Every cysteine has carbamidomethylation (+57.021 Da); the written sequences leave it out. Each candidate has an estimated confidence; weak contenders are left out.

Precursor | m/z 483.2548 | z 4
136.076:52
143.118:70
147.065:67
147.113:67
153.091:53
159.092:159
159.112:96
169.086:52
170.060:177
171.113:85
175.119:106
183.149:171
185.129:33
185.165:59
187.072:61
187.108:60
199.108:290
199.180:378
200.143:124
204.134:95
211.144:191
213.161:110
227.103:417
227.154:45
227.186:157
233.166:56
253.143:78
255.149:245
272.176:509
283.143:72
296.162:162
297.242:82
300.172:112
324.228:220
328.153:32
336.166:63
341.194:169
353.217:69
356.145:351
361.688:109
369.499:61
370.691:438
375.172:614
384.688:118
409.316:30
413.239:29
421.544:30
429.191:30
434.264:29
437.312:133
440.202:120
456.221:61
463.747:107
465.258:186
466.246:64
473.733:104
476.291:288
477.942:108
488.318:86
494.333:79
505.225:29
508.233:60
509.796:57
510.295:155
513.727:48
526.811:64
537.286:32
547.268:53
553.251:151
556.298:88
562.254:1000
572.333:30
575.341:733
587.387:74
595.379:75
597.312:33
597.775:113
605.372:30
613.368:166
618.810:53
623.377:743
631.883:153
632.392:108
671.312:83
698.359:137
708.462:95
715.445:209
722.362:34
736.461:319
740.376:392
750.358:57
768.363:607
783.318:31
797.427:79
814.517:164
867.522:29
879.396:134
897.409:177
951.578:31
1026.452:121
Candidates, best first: {"PLLIGELAPEEPSQDHGK": 0.99}
Chemical formula: C85H136N22O29
Precursor error: +3.0 ppm
Intensity explained: 42%
From protein: Acyl-CoA 6-desaturase (FADS2, O95864)
Location: 88-105
Protein's organism: Homo sapiens
Order taken from the database: P1-L2, S13-Q14
Peak labels: 562.254 [y10++], 623.377 [b6], 375.172 [y10+++], 768.363 [y7], 356.145 [PEE internal], 736.461 [b7], 324.228 [b3], 211.144 [b2], 897.409 [y8], 183.149 [a2], 341.194 [y3], 553.251 [y10-H2O++], 879.396 [y8-H2O], 437.312 [b4], 1026.452 [y9], 440.202 [y8-H2O++], 384.688 [y7++], 597.775 [y11++], 708.462 [a7], 204.134 [y2], 671.312 [y6], 494.333 [b5], 595.379 [a6], 147.113 [y1], 456.221 [y4], 187.108 [y2-NH3], 750.358 [y7-H2O], 513.727 [y9++], 409.316 [a4], 605.372 [b6-H2O], 413.239 [LIGE internal]
Another precursor seems to contribute: WLPTHVQVTVLR, charge 3, m/z 483.62; its peaks: 175.119 [y1], 300.172 [b2], 488.318 [y4], 587.387 [y5], 715.445 [y6], 814.517 [y7], 951.578 [y8]

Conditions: The biological source of the sample is Homo sapiens. Sample conditions: strain: U2OS; treatment: untreated; time: 0 h; extract: His10-SUMO-2 conjugate purification (denaturing). Digest: trypsin. How were the ions fragmented? By HCD.